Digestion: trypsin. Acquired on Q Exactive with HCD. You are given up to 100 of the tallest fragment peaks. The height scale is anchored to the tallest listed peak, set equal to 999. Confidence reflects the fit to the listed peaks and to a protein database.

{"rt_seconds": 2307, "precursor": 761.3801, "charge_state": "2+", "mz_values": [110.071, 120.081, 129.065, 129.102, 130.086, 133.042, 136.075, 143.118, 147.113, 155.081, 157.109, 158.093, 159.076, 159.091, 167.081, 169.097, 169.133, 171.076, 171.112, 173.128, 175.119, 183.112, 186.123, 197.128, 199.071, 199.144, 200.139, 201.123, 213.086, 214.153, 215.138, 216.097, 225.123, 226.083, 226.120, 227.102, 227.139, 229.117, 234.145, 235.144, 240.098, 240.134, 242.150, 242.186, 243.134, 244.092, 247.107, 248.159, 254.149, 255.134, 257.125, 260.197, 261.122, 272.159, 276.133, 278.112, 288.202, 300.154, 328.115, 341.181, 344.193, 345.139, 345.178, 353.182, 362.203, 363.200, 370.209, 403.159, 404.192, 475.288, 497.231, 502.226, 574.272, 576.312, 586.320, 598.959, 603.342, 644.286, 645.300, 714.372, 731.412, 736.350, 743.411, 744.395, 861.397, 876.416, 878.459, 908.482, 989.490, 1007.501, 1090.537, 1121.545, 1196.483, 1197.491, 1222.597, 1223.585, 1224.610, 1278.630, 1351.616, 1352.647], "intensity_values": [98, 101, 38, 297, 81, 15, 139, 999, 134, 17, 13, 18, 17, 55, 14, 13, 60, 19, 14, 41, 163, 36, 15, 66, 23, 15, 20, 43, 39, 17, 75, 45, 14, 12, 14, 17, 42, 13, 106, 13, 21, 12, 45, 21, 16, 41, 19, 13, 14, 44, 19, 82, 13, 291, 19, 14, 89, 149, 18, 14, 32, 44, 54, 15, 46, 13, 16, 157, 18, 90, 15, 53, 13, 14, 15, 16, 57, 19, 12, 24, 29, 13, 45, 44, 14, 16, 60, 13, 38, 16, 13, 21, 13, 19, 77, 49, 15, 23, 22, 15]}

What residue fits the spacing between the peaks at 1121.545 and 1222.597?
Observed difference: 101.052. Matching residue: threonine (T). Residue mass: 101.048.

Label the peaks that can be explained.
y1 +K at 147.113, y2 +S at 234.145, y3 +Q at 362.203, y4 +L at 475.288, y5 +Q at 603.342, y6 +Q at 731.412, y7 +F at 878.459, y8 +E at 1007.501, y9 +N at 1121.545, y10 +T at 1222.597, b1 +[+57.0215]-L at 171.112, b2 +E at 300.154, b5 +TNE at 644.286, y1-H2O at 129.102, y1-NH3 at 130.086, y3-H2O at 344.193, y3-NH3 at 345.178, y5-NH3 at 586.320, y6-NH3 at 714.372, y8-H2O at 989.490, b4-H2O at 497.231, a1 at 143.118, a2 at 272.159, QL-CO internal at 214.153, TN internal at 216.097, NE-H2O internal at 226.083, QL internal at 242.150, NE internal at 244.092, QQ internal at 257.125, FQ internal at 276.133, ETN internal at 345.139, QQL internal at 370.209, FQQ internal at 404.192, Imm-F at 120.081

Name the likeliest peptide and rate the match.
[+57.0215]-LETNEFQQLQSK (90%)

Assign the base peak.
The ion observed at m/z 143.118 is a1. It represents the first residue (L), charge 1+, minus CO.

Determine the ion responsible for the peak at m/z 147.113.
m/z: 147.113 | Ion: y1 | Description: the last residue (K), charge 1+

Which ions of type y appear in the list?
y1, y2, y3, y4, y5, y6, y7, y8, y9 and y10.

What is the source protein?
Inhibitor of nuclear factor kappa-B kinase-interacting protein (IKBIP, Q70UQ0), residues 81 to 92.